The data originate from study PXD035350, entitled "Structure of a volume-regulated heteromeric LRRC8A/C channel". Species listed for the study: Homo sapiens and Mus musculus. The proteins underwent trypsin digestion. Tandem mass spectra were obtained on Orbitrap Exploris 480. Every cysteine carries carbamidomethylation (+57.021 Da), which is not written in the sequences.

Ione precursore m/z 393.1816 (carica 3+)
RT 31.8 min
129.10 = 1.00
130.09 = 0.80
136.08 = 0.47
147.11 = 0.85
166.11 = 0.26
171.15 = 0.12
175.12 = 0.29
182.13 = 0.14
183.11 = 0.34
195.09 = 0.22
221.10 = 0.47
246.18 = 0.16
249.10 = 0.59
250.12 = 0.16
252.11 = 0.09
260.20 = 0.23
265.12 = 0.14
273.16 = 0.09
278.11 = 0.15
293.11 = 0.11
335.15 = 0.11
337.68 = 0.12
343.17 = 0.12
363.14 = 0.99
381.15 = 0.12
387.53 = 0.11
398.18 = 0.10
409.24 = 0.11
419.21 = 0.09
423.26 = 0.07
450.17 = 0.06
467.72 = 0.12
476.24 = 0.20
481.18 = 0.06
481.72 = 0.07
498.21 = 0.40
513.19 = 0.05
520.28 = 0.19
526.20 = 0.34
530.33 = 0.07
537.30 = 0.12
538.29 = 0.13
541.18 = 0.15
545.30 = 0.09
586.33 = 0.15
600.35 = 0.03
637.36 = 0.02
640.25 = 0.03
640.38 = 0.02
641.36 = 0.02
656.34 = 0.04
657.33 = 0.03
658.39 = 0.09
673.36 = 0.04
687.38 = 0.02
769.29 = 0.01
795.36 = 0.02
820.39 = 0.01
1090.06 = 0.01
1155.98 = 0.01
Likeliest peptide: GHGECVEYVK (firm)
Elemental formula: C50H76N14O17S | Theoretical neutral mass: 1176.5234 Da | Precursor error: -0.3 ppm | Matched intensity: 48% | Backbone bonds with an ion: 8 of 9 | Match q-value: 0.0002
Peaks accounted for: 147.11: y1+ | 246.18: y2+ | 409.24: y3+ | 538.29: y4+ | 637.36: y5+ | 195.09: b2+ | 252.11: b3+ | 381.15: b4+ | 541.18: b5+ | 640.25: b6+ | 769.29: b7+ | 129.10: y1-H2O+ | 130.09: y1-NH3+ | 520.28: y4-H2O+ | 363.14: b4-H2O+ | 513.19: a5+ | 136.08: imm. Y